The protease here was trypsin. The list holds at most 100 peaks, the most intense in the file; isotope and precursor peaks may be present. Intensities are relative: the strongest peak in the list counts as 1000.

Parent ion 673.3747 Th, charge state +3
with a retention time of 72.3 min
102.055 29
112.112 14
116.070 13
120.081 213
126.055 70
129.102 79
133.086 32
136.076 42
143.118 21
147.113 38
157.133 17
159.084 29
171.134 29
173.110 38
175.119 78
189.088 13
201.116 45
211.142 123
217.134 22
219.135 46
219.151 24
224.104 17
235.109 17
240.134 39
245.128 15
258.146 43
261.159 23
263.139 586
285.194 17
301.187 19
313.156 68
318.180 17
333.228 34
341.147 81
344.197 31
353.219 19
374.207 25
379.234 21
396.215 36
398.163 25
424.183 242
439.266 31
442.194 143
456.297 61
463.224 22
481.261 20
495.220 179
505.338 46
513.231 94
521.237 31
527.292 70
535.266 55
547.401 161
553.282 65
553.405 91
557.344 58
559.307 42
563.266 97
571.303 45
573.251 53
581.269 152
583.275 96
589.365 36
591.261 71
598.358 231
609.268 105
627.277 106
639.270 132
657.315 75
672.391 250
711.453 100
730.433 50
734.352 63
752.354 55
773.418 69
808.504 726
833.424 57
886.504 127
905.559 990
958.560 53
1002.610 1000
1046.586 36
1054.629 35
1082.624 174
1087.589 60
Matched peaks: imm(F) at 120.081, y(1) at 175.119, int(PI) at 211.142, int(AAP) at 240.134, int(SGI) at 258.146, int(IF) at 261.159, int(GIF) at 318.180, b(4) at 341.147, int(FVP) at 344.197, int(PIAA) at 353.219, int(PPIA) at 379.234, b(5)-18 at 424.183, y(4)-17 at 439.266, b(5) at 442.194, y(4) at 456.297, b(6)-18 at 495.220, b(6) at 513.231, b(8)-18 at 639.270, y(7) at 711.453, b(9)-18 at 752.354, y(8) at 808.504, y(9) at 905.559, y(10) at 1002.610
Match: (-17.03)-QTGATASGIFVPPPIAAPAIR
Match probability: 99%
Chemical formula: C93H148N24O26; Error: +1.3 ppm; Explained intensity: 52%; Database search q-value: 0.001; Neutral mass: 2017.102 Da